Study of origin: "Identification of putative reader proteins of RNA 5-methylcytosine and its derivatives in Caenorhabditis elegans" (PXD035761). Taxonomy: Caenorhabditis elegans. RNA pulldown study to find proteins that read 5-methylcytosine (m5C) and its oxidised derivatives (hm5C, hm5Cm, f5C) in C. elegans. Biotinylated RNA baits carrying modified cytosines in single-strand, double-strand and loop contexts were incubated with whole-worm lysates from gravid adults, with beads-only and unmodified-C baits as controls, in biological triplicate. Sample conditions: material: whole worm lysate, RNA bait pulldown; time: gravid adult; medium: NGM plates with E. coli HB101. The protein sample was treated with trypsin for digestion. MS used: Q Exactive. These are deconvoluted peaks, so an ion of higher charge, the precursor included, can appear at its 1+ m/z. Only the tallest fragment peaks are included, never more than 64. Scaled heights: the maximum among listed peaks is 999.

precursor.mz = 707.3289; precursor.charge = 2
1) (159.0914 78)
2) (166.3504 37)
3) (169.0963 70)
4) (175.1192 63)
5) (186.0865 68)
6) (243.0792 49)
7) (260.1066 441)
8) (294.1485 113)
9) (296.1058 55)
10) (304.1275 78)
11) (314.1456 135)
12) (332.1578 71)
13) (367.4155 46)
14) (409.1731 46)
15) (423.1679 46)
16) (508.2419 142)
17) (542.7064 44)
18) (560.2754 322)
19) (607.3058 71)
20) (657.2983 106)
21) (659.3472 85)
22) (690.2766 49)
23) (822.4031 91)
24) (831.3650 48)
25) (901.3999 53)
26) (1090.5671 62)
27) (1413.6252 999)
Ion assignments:
294.1485 → y2
409.1731 → y3
508.2419 → y4
607.3058 → y5
260.1066 → b2
423.1679 → b3
314.1456 → internal-AQN
ID: VC[Carbamidomethyl]YAQNAVVDM[Oxidation]K
Confidence: high
Modifications: carbamidomethylation on C2 and oxidation on M11
Taxon: Caenorhabditis elegans
Stretches of unproven order: V1-C2, A4-A7, M11-K12